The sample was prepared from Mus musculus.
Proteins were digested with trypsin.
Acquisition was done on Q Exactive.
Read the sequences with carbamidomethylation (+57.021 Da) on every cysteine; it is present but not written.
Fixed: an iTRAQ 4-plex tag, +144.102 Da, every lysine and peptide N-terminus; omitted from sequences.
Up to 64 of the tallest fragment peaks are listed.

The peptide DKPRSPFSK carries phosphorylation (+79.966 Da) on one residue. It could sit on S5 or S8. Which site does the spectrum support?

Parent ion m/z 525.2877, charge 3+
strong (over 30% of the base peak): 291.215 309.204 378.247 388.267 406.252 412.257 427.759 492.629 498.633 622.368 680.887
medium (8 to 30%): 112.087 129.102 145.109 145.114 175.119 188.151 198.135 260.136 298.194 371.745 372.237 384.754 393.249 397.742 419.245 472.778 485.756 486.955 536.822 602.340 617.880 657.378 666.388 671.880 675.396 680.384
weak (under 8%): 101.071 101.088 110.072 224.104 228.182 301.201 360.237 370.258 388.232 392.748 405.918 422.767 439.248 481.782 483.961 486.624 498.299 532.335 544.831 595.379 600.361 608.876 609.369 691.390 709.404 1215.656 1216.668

Checked against y2 at 378.247 and y4 at 622.368: S5 fits, no fit for S8. Position of the modification: S5. Written out: DKPRS(+79.97)PFSK.

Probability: 99%
Fragment assignments: 492.629 (p-H3PO4³⁺); 427.759 (b5-H3PO4²⁺); 622.368 (y4); 378.247 (y2); 291.215 (y1); 145.109 (tag ion); 260.136 (b1); 393.249 (b4²⁺); 472.778 (y7-H3PO4²⁺); 112.087 (R-NH3 immonium); 691.390 (y5-H3PO4); 360.237 (y2-H2O); 532.335 (b2); 608.876 (y8-H3PO4²⁺)